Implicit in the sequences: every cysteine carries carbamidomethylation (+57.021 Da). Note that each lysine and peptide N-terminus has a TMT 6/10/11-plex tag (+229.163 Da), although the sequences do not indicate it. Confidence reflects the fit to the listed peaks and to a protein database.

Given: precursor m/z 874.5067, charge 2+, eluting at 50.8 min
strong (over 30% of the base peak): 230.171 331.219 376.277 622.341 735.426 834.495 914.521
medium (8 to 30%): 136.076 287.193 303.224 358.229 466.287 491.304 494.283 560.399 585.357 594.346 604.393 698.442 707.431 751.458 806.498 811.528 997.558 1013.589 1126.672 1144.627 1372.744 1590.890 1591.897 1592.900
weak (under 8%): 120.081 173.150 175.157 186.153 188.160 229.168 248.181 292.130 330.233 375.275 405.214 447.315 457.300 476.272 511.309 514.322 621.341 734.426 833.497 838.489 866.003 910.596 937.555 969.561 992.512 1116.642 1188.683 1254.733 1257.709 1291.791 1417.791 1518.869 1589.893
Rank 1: TYQLVYFLDK
Est. probability: 99%
Molecular formula: C79[13C]8H132N14[15N]2O21
Bond coverage: 9 of 9
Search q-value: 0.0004
Species: Homo sapiens
Observed mass: 1746.999 Da
Order not fixed by the main ion series: none
Explained peaks: 376.277 (y1); 230.171 (tag ion); 622.341 (b3); 735.426 (b4); 834.495 (b5); 914.521 (y5); 331.219 (b1); 997.558 (b6); 494.283 (b2); 751.458 (y4); 1013.589 (y6); 491.304 (y2); 604.393 (y3); 594.346 (a3); 707.431 (a4); 303.224 (a1); 1372.744 (b9); 1126.672 (y7); 1144.627 (b7); 136.076 (immonium Y); 466.287 (a2); 806.498 (a5); 292.130 (internal YQ); 1254.733 (y8); 969.561 (a6); 1417.791 (y9); 120.081 (immonium F); 1257.709 (b8); 476.272 (b2-H2O); 405.214 (internal YQL); 734.426 (y4-NH3)

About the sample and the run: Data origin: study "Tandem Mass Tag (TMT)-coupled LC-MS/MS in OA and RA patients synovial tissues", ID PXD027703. The biological source of the sample is Homo sapiens. Experimental condition: run type: fraction series; material: synovial tissue; mixed groups: rheumatoid arthritis pools and osteoarthritis pools; extract: high pH reversed-phase peptide fraction. The protein sample was treated with trypsin for digestion. Peptides were fragmented with HCD and the spectra were recorded on Q Exactive.